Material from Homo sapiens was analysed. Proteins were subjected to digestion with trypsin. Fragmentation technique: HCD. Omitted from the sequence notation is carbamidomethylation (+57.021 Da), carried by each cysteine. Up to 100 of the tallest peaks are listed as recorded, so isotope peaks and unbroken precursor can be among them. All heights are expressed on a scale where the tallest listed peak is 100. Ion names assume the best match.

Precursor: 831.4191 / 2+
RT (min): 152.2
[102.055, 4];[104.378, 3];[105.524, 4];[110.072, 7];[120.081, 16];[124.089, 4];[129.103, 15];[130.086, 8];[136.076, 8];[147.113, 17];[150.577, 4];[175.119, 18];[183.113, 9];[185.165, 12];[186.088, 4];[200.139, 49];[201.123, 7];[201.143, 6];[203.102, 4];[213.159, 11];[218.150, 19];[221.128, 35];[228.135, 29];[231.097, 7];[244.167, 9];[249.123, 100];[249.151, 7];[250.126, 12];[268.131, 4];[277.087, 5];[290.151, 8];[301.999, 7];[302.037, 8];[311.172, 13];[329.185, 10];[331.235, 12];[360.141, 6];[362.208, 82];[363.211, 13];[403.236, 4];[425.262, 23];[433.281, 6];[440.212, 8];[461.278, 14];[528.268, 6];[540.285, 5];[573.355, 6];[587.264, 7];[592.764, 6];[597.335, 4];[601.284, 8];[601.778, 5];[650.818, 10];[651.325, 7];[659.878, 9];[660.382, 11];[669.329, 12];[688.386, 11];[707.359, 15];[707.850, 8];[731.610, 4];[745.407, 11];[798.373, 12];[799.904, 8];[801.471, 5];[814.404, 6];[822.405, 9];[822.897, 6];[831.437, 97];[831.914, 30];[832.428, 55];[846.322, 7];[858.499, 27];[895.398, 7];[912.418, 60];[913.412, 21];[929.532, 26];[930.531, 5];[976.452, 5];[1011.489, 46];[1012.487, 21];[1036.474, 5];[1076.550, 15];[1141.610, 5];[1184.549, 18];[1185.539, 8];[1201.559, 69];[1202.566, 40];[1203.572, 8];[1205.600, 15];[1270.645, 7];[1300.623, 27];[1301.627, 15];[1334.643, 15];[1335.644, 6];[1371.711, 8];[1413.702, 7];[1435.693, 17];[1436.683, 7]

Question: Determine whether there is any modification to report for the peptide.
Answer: Yes, the peptide is modified: oxidation to kynurenine on W5.

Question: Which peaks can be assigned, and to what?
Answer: 175.119 = y1 +R; 425.262 = y3 +HL; 540.285 = y4 +D; 669.329 = y5 +E; 798.373 = y6 +E; 912.418 = y7 +N; 1011.489 = y8 +V; 1201.559 = y9 +W(kyn); 601.284 = y9 2+; 1300.623 = y10 +V; 650.818 = y10 2+; 1413.702 = y11 +L; 707.359 = y11 2+; 249.123 = b2 +TF; 362.208 = b3 +L; 461.278 = b4 +V; 895.398 = y7-NH3; 221.128 = a2; 433.281 = a4; 822.405 = parent-H2O 2+; 822.897 = parent-NH3 2+; 185.165 = internal LV-CO; 213.159 = internal LV; 290.151 = internal VW(kyn); 403.236 = internal LVW(kyn); 102.055 = immonium E; 110.072 = immonium H; 120.081 = immonium F; 250.126 = b2 M+1; 363.211 = b3 M+1; 651.325 = y10 2+ M+1; 1012.487 = y8 M+1; 1202.566 = y9 M+1; 1203.572 = y9 M+2; 1301.627 = y10 M+1

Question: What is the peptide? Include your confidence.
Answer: TFLVW(kyn)VNEEDHLR - fairly confident

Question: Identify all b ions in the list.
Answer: b2, b3 and b4.